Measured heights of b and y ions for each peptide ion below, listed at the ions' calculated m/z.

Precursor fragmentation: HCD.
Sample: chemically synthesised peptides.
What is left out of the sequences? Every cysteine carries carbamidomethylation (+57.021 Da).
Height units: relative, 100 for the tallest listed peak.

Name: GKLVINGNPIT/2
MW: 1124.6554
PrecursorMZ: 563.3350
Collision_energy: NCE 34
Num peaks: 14
120.066 13 y1
186.124 15 b2
233.150 2 y2
299.208 9 b3
330.202 17 y3
398.276 23 b4
398.737 10 b8++
447.264 4 b9++
511.360 17 b5
625.403 5 b6
682.425 8 b7
796.468 100 b8
893.520 3 b9
1006.604 2 b10

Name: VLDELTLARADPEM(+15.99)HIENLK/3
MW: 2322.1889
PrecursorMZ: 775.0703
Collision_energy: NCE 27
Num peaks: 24
147.113 4 y1
213.160 29 b2
328.187 15 b3
374.240 2 y3
450.734 4 y7++
457.229 15 b4
503.282 6 y4
563.782 77 y9++
570.313 6 b5
616.366 4 y5
734.864 6 y12++
753.425 6 y6
770.383 17 y13++
826.925 17 y14++
854.422 2 b15++
877.449 50 y15++
900.461 4 y7
910.964 2 b16++
933.991 27 y16++
998.512 19 y17++
1056.026 100 y18++
1112.568 17 y19++
1126.556 12 y9
1197.647 33 b11

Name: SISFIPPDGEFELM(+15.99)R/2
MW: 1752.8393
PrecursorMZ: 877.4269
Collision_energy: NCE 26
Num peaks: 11
201.123 6 b2
288.155 4 b3
435.224 18 b4
548.308 9 b5
555.250 2 y9++
603.777 91 y10++
897.413 4 y7
1012.440 3 y8
1109.493 5 y9
1206.546 100 y10
1319.630 4 y11

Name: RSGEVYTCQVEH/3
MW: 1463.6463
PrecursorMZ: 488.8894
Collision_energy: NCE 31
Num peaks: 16
156.077 33 y1
285.119 18 y2
301.162 5 b3
336.642 8 y5++
384.188 15 y3
387.166 5 y6++
397.196 8 b7++
430.204 80 b4
477.211 6 b8++
512.246 15 y4
529.273 100 b5
672.277 33 y5
692.336 37 b6
773.325 28 y6
793.384 6 b7
936.388 7 y7

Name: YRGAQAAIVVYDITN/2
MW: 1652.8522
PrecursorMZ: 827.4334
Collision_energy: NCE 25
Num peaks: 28
133.061 14 y1
234.108 100 y2
320.172 2 b2
347.193 13 y3
359.685 2 b7++
416.227 13 b8++
448.230 3 b4
462.219 12 y4
465.761 56 b9++
515.296 54 b10++
576.289 7 b5
596.827 11 b11++
625.283 30 y5
647.326 9 b6
654.341 78 b12++
710.883 12 b13++
718.363 18 b7
724.351 17 y6
761.407 56 b14++
823.420 12 y7
831.447 68 b8
930.516 81 b9
936.504 3 y8
1029.584 77 b10
1192.647 30 b11
1307.674 53 b12
1420.758 47 b13
1521.806 2 b14

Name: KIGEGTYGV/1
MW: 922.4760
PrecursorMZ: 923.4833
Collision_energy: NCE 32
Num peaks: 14
175.108 10 y2
242.186 19 b2
299.208 20 b3
338.171 69 y3
428.250 75 b4
439.219 9 y4
485.272 28 b5
496.240 16 y5
586.320 96 b6
625.283 13 y6
682.304 66 y7
749.383 100 b7
795.388 41 y8
806.404 46 b8

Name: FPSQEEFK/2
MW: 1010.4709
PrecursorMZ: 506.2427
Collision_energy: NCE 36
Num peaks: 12
147.113 25 y1
245.128 11 b2
294.181 44 y2
332.160 3 b3
423.224 12 y3
432.709 44 y7++
552.266 17 y4
589.262 3 b5
680.325 16 y5
718.304 6 b6
767.357 100 y6
864.410 33 y7

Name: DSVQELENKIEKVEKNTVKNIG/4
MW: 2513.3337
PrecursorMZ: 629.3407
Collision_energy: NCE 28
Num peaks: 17
189.123 3 y2
203.066 23 b2
302.135 3 b3
431.261 6 y4
491.287 3 y13+++
572.000 6 y15+++
615.014 6 y16+++
615.364 13 y11++
652.709 23 y17+++
679.886 6 y12++
695.723 45 y18+++
738.409 100 y19+++
745.420 3 y7
771.432 48 y20+++
776.080 3 b20+++
800.443 3 y21+++
885.468 3 b15++